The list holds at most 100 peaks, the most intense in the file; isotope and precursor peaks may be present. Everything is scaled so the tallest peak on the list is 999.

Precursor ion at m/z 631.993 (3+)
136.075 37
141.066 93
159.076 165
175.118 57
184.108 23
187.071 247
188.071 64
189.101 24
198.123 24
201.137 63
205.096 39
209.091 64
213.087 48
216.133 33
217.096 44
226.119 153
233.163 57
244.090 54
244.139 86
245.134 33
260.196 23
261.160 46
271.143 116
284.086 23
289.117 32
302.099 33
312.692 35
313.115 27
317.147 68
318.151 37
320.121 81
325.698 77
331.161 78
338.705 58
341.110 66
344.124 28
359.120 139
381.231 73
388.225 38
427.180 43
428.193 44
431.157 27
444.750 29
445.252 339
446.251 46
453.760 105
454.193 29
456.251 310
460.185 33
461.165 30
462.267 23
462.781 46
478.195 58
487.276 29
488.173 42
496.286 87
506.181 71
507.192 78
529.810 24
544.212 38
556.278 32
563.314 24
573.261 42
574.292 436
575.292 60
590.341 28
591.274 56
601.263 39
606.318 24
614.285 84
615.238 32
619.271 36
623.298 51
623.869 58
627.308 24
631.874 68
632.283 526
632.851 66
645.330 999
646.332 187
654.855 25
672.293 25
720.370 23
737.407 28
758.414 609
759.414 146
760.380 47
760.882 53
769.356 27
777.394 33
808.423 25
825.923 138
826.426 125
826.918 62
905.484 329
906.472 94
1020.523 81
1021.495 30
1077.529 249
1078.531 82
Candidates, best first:
  DKPDMAEIEKFDKSKL (probable)
Species: Homo sapiens; Neutral mass: 1892.957 Da; Order not shown by the fragments: D1-K2, D4-K10, D12-S14, K15-L16
Identified fragments: 226.119 [b2-H2O] | 825.923 [y14^2] | 826.426 [y14^2 M+1] | 777.394 [y13^2] | 216.133 [a2] | 590.341 [y5] | 737.407 [y6] | 260.196 [y2]
Likely also present: GEGDFLAEGGGVR, 2+, precursor 632.30. Ions: 175.118 [y1] | 187.071 [b2] | 244.090 [b3] | 359.120 [b4] | 445.252 [y5] | 574.292 [y6] | 619.271 [b6] | 645.330 [y7] | 758.414 [y8] | 905.484 [y9] | 1077.529 [y11]

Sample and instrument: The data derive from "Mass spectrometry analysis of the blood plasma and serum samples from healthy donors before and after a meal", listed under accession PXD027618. The sample comes from Homo sapiens. No enzymatic digestion preceded the measurement of these peptides. For these measurements the instrument was Q Exactive HF.